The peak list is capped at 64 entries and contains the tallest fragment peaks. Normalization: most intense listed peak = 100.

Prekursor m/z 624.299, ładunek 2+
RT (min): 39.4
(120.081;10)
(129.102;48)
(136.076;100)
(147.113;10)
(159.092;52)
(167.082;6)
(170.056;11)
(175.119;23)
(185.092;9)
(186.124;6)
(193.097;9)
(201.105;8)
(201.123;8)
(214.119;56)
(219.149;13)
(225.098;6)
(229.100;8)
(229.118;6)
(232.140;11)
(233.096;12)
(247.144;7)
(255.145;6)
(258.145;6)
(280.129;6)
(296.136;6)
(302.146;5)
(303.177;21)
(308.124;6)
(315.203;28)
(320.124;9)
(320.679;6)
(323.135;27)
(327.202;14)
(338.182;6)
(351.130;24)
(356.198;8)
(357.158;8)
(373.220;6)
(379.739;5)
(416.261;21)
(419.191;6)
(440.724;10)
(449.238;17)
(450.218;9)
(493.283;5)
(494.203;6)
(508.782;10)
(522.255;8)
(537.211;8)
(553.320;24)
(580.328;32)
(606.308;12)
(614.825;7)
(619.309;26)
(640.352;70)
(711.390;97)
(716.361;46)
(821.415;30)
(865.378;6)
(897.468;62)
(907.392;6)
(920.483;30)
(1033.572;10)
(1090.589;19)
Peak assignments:
immonium Y: 136.08
immonium W: 159.09
b2-H2O: 170.06
y1: 175.12
internal SH: 225.10
y2: 232.14
internal ASH: 296.14
y3: 303.18
y6++: 320.68
a3: 323.14
internal SHL: 338.18
b3: 351.13
y7++: 356.20
y4: 416.26
y8-NH3++: 440.72
y8++: 449.24
y9-NH3++: 522.26
b4: 537.21
y5: 553.32
y6: 640.35
y7: 711.39
y8: 897.47
Sequence: [+43.0058]-SGYWASHLAGR [99%]
PTMs: carbamylation on the N-terminus | Molecular formula: C55H78N18O16 | Theoretical neutral mass: 1246.5843 Da | Matched intensity: 52% | Species: Homo sapiens | Observed mass: 1246.583 Da | Stretches of unproven order: S1-Y3

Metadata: Organism of origin: Homo sapiens. Digestion enzyme: trypsin. The method of fragmentation was HCD.